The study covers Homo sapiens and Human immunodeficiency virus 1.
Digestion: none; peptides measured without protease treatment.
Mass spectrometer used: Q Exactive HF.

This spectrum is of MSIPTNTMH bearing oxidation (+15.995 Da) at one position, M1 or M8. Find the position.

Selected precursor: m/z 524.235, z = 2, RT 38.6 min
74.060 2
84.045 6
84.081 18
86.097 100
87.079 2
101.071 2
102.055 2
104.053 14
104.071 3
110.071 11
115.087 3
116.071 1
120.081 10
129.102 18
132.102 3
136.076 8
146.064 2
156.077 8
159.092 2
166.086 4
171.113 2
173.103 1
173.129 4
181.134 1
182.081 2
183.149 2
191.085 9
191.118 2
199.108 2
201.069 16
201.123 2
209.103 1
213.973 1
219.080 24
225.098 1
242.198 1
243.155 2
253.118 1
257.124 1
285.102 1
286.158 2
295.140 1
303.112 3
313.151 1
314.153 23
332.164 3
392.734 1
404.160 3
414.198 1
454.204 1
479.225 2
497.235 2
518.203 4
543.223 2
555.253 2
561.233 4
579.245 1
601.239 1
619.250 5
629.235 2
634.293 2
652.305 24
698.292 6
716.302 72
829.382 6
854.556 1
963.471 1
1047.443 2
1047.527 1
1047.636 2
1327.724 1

The peptide is MSIPTNTM[+15.9949]H, with the modification on M8. b2 at 219.080, y6 at 716.302 and y7 at 829.382: consistent with M8, not with M1.

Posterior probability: 0.99
Peak annotations: 74.060 -> imm. T; 86.097 -> imm. L/I; 104.053 -> imm. M; 110.071 -> imm. H; 156.077 -> y1; 171.113 -> PT-CO internal; 173.129 -> SI-CO internal; 191.085 -> a2; 199.108 -> PT internal; 201.069 -> b2-H2O; 201.123 -> SI internal; 219.080 -> b2; 285.102 -> y2-H2O; 295.140 -> PTN-H2O internal; 303.112 -> y2; 313.151 -> PTN internal; 314.153 -> b3-H2O; 332.164 -> b3; 404.160 -> y3; 414.198 -> PTNT internal; 454.204 -> y4-CH4SO; 518.203 -> y4; 555.253 -> y5-CH4SO; 561.233 -> PTNTM[+15.9949] internal; 601.239 -> y5-H2O; 619.250 -> y5; 652.305 -> y6-CH4SO; 698.292 -> y6-H2O; 716.302 -> y6; 829.382 -> y7